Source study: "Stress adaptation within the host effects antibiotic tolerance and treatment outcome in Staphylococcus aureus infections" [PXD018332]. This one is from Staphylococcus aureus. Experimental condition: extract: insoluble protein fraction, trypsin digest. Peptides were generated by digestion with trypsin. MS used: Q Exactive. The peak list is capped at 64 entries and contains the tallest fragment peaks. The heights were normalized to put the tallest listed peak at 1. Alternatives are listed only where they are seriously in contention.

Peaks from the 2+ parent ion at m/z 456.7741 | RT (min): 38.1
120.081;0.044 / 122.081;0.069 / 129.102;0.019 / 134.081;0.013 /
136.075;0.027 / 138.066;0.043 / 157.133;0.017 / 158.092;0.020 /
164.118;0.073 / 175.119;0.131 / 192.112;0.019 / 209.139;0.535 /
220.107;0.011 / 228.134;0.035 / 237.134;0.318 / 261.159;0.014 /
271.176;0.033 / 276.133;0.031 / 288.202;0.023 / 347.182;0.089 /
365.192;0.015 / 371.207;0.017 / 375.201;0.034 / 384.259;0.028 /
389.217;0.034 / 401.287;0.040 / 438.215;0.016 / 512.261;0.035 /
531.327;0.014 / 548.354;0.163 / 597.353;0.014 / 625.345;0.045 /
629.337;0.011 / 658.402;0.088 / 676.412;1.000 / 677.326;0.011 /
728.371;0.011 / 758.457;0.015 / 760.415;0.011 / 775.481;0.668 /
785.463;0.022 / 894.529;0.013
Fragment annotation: 120.081 (immonium F) | 158.092 (y1-NH3) | 175.119 (y1) | 209.139 (a2) | 228.134 (int VQ) | 237.134 (b2) | 261.159 (int FL) | 271.176 (y2-NH3) | 276.133 (int QF) | 288.202 (y2) | 347.182 (b3-H2O) | 365.192 (b3) | 375.201 (int VQF) | 384.259 (y3-NH3) | 389.217 (int QFL) | 401.287 (y3) | 512.261 (b4) | 531.327 (y4-NH3) | 548.354 (y4) | 597.353 (a5) | 625.345 (b5) | 676.412 (y5) | 758.457 (y6-NH3) | 775.481 (y6)
Suggested sequence: HVQFLIR (99%)
Calculated mass: 911.5341 Da; Bond coverage: 6 of 6; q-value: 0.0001; Protein: Protein GlcT (glcT, Q99UC2); Species: Staphylococcus aureus; Measured neutral mass: 911.534 Da; Order taken from the database: none